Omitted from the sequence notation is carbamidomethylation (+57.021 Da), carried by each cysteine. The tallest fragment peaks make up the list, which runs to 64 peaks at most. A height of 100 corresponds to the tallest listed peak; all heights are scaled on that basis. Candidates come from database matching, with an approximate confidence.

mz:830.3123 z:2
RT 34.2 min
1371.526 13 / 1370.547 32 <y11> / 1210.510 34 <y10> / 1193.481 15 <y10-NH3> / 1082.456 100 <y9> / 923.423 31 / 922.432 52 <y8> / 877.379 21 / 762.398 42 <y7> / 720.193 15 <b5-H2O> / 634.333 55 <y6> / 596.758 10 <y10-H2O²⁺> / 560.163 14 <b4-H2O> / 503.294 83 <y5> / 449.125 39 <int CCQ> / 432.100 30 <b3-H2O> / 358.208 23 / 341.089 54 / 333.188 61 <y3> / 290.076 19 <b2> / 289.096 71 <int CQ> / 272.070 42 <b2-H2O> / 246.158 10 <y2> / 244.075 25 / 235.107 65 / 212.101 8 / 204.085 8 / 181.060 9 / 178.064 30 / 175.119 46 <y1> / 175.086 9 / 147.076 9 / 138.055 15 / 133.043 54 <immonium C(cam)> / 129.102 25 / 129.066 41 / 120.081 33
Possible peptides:
1. ECCQCCQMGLSAR - very strong
Mods: only the fixed ones | Theoretical neutral mass: 1658.6092 Da | Bonds covered: 10 of 12 | Protein match: EGF-like domain-containing protein (DPMN_004896, A0A9D4MSG1) | Species: Dreissena polymorpha | Neutral mass: 1658.610 Da

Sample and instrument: The biological source of the sample is Dreissena polymorpha. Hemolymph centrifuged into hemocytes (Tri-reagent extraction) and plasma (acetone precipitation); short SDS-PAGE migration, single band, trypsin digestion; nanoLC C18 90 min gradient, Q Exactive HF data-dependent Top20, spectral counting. Proteolytic enzyme: trypsin. Instrument = Q Exactive HF.